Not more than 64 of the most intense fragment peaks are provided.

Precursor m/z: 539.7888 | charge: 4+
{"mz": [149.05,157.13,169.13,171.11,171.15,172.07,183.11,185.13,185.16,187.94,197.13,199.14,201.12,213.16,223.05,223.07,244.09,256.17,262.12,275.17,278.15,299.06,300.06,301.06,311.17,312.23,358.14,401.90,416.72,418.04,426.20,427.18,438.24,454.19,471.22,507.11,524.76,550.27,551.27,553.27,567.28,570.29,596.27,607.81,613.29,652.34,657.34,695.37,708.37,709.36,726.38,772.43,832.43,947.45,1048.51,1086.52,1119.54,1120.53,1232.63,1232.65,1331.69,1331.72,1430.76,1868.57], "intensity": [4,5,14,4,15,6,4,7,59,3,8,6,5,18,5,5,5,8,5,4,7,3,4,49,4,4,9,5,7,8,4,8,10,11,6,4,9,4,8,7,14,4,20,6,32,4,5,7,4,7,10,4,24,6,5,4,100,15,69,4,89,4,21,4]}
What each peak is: y2 +QK at 275.17, y3 +Y at 438.24, y4 +E at 567.28, y5 +K at 695.37, y6 +H at 832.43, y6 2+ at 416.72, y6 3+ at 278.15, y7 +D at 947.45, y8 +T at 1048.51, y8 2+ at 524.76, y9 +A at 1119.54, y10 +L at 1232.63, y11 +V at 1331.69, y12 +V at 1430.76, y13 2+ +L at 772.43, b3 +AAL at 256.17, b7 at 613.29, b8 +L at 726.38, y9-H2O 2+ at 551.27, y10-H2O 2+ at 607.81, y11-H2O 2+ at 657.34, b7-NH3 at 596.27, b8-H2O at 708.37, b8-NH3 at 709.36, int. AL-CO at 157.13, int. VV-CO at 171.15, int. NG at 172.07, int. AL at 185.13, int. LV-CO at 185.16, int. VV at 199.14, int. LV at 213.16, int. GAD at 244.09, int. LVV at 312.23, int. NGAD at 358.14
Suggested sequence: AALNGADLVVLATDHKEYQK 0.99
Modified residues: none; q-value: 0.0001

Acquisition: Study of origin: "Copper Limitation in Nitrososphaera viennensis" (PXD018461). The origin of the sample is Nitrososphaera viennensis EN76. Enzymatic digestion was performed using trypsin. These spectra were measured on Q Exactive Plus. The peak lists were processed by MaxQuant, which moves fragments of known charge to their 1+ m/z.